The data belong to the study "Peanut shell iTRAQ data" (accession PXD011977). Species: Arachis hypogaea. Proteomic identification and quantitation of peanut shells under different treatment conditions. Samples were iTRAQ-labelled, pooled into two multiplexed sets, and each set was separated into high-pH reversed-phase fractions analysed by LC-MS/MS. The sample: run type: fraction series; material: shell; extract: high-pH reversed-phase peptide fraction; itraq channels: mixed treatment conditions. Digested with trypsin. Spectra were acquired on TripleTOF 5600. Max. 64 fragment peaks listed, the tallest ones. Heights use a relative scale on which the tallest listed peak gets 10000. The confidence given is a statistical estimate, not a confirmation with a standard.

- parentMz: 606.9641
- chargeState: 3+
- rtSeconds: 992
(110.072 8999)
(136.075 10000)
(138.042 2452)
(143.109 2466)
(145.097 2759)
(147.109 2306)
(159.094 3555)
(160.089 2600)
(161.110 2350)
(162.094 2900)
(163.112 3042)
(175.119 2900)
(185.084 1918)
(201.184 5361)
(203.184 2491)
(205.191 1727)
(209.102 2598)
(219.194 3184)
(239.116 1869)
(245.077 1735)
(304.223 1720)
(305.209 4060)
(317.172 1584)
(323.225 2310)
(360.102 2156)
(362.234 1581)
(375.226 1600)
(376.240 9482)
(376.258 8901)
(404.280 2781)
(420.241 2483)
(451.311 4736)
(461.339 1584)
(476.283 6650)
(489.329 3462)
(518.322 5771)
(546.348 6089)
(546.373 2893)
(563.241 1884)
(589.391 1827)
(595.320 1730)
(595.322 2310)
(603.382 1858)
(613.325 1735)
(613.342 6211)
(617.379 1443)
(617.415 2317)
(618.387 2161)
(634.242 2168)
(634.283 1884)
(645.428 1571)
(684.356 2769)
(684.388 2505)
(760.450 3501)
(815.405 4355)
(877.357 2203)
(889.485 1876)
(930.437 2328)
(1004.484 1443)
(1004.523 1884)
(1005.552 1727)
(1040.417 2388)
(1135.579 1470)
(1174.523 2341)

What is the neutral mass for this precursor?
The calculation (m/z − 1.00728) × 3 returns 1817.870 Da.

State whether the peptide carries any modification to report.
Modified: yes (an iTRAQ 8-plex tag on the N-terminus).

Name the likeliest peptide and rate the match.
(itraq8)-ALGVDEDMAHTSIR (confidence 99%)

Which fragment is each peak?
110.072 = H immonium, 175.119 = y1, 360.102 = DED internal, 461.339 = a2, 476.283 = y4, 489.329 = b2, 546.348 = b3, 595.322 = y5-18, 613.342 = y5, 645.428 = b4, 684.388 = y6, 760.450 = b5, 815.405 = y7, 889.485 = b6, 930.437 = y8, 1004.523 = b7, 1135.579 = b8, 1174.523 = y10

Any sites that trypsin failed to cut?
None present.

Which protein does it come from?
Aminotransferase class V domain-containing protein (Ahy_B05g079754, A0A444ZAT5), residues 280 to 293.

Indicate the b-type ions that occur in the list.
b2, b3, b4, b5, b6, b7 and b8.

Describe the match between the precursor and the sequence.
m/z (calc) = 606.9822; error = -29.9 ppm.